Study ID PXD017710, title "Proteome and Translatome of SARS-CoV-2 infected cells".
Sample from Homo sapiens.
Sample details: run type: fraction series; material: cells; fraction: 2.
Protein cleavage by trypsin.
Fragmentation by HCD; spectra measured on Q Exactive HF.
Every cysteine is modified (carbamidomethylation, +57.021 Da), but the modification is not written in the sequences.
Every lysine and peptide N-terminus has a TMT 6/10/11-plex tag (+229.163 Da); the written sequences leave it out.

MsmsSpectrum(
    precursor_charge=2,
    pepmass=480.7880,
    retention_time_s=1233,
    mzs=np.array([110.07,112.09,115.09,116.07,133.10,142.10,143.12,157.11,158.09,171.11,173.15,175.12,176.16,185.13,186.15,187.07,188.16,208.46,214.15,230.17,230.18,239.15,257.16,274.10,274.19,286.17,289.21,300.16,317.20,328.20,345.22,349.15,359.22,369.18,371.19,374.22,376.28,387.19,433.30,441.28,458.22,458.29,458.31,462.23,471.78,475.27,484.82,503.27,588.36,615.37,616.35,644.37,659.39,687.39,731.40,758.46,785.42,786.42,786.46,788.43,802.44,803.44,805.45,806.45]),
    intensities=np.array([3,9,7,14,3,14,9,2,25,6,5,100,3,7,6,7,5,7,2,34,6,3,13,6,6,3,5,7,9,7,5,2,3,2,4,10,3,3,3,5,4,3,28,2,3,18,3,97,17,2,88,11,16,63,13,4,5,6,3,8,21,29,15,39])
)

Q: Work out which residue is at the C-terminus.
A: R = arginine.

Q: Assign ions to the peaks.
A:
y1 +R	175.12
y2 +V	274.19
y3 +A	345.22
y4 +L	458.31
y6 +GE	644.37
b1 +S	317.20
b2 +G	374.22
b3 +E	503.27
b4 +L	616.35
b5 +A	687.39
b6 +V	786.46
y1-H2O	157.11
y1-NH3	158.09
y2-NH3	257.16
y3-NH3	328.20
y4-NH3	441.28
a1	289.21
a3	475.27
a4	588.36
a5	659.39
a6	758.46
precursor-H2O++	471.78
internal AV-CO	143.12
internal AV	171.11
internal LA	185.13
internal GE	187.07
internal GEL	300.16
internal GELA	371.19
imm. R-NH3	112.09
cleaved tag	230.17

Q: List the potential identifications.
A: SGELAVR (prob. 0.99)